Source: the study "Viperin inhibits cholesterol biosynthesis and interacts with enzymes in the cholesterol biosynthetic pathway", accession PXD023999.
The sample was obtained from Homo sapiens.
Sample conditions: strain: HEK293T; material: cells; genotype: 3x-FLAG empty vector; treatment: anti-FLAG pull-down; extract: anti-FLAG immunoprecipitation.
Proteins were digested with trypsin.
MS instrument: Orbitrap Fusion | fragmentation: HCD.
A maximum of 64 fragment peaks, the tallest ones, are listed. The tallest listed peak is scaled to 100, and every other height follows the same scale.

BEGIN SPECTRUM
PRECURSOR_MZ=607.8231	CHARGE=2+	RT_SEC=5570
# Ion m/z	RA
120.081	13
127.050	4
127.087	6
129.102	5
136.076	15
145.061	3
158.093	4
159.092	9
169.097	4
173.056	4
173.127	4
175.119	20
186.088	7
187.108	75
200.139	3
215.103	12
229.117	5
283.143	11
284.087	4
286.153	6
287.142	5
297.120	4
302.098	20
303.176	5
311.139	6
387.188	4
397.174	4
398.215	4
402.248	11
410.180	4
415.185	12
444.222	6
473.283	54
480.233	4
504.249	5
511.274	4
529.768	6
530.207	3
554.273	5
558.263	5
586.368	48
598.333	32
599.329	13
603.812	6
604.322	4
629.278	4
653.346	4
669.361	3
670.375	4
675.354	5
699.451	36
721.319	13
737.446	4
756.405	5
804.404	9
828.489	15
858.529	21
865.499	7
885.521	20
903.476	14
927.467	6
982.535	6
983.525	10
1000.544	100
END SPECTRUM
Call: DVN[Deamidated]GELIAVQR, 99%
Mods: deamidation on N3; Formula: C51H87N15O19; Monoisotopic mass: 1213.6303 Da; Explained intensity: 61%; Protein: DNA repair protein RAD50 (RAD50, Q92878); Order taken from the database: D1-V2
Annotation:
145.06	int. N[Deamidated]G-CO
158.09	y1-NH3
173.06	int. N[Deamidated]G
175.12	y1
187.11	a2
215.10	b2
284.09	int. N[Deamidated]GE-H2O
286.15	y2-NH3
302.10	int. N[Deamidated]GE
303.18	y2
402.25	y3
415.19	int. N[Deamidated]GEL
473.28	y4
586.37	y5
629.28	b6
699.45	y6
828.49	y7
885.52	y8
982.54	y9-H2O
983.53	y9-NH3
1000.54	y9